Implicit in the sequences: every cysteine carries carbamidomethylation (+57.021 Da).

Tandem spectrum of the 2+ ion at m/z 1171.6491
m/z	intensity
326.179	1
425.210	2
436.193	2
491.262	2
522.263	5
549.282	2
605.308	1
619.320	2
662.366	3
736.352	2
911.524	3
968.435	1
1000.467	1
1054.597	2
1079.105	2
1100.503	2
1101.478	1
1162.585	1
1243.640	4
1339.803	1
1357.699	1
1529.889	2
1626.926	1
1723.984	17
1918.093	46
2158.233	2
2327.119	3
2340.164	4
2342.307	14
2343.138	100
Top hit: GGAPAAPPPPPPPLAPPLIMENLK
Chance of being right: 90%
Molecular formula: C110H176N26O28S; Calculated monoisotopic mass: 2341.2868 Da; Explained intensity: 40%; Protein: Leiomodin-1 (LMOD1, P29536); Species: Homo sapiens; Observed mass: 2341.284 Da
Annotated peaks: 425.210: b6, 522.263: b7, 619.320: b8, 1054.597: y9, 1079.105: y21²⁺, 1529.889: y14, 1626.926: y15, 1723.984: y16, 1918.093: y18, 2342.307: prec

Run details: Sample from Homo sapiens. The study examines how metabolic syndrome relates to restenosis after stenting in peripheral arterial disease, profiling the proteome and lysine 2-hydroxyisobutyrylation (Khib) in human femoral artery tissue. Whole-proteome and Khib-modified peptide analyses were performed on restenotic vessels from patients with and without metabolic syndrome. Digestion of the proteins employed trypsin. Measured on timsTOF Pro. Charge deconvolution was applied to those fragments whose charge was readable.